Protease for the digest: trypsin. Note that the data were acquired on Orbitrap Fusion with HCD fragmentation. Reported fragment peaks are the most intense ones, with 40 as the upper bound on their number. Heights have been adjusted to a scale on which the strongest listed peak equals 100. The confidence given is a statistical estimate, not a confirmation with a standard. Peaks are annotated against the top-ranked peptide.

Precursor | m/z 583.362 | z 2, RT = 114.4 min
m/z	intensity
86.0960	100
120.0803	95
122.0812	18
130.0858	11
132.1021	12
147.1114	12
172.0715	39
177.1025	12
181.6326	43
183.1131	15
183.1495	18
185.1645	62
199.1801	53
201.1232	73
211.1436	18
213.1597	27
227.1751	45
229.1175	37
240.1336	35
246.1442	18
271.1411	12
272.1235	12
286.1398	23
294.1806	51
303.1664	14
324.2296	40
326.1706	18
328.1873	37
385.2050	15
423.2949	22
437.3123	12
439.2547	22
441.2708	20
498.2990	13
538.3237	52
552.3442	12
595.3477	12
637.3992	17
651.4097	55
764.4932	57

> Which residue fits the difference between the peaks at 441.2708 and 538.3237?
Gap of 97.0529 observed, consistent with residue mass 97.0528 for proline (P).

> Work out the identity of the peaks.
  86.10 imm(L/I)
  185.16 int(LV-CO)
  764.49 b7
  651.41 b6
  199.18 a2
  538.32 b5
  227.18 b2
  324.23 int(PIL)
  172.07 int(GN)
  229.12 y2-NH3
  328.19 int(LVD)
  213.16 int(LV)
  286.14 y3-NH3
  423.29 int(PILV)
  439.25 int(DPIL)
  441.27 b4
  246.14 y2
  183.15 int(PI-CO)
  211.14 int(PI)
  326.17 int(DPI)
  385.21 y4-NH3
  303.17 y3
  271.14 int(VGN)
  132.10 y1

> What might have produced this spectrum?
ILVDPILVGNL (prob. 99%)

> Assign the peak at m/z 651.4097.
The ion observed at m/z 651.4097 is b6. It represents the first 6 residues (ILVDPI), charge 1+.

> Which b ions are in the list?
b2, b4, b5, b6 and b7.